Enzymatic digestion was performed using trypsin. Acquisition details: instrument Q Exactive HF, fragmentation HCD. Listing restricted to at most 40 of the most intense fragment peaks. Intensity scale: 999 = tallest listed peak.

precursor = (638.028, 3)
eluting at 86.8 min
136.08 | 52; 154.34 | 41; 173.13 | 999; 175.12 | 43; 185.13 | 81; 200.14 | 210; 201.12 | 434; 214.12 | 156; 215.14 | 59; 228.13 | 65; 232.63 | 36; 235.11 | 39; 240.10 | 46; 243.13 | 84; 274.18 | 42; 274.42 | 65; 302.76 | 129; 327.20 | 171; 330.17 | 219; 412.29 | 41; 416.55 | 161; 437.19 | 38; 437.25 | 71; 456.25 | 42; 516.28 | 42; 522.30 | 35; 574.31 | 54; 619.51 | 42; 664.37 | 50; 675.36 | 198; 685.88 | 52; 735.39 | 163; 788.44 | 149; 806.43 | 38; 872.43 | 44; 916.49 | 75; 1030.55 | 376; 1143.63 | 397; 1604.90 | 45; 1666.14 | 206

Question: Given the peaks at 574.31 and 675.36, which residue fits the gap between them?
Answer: They sit 101.05 apart, and that matches threonine (T) (residue mass 101.05).

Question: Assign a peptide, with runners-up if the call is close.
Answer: SLELVNIINQLTHYVR 0.99

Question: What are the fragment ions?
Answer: Y immonium (136.08) | a2 (173.13) | y1 (175.12) | NI-CO internal (200.14) | b2 (201.12) | VN internal (214.12) | LT internal (215.14) | NI internal (228.13) | LE internal (243.13) | y2 (274.18) | LVN internal (327.20) | b3 (330.17) | y3 (437.25) | ELVN internal (456.25) | y4 (574.31) | y5 (675.36) | y11^2 (685.88) | y6 (788.44) | y7 (916.49) | y8 (1030.55) | y9 (1143.63)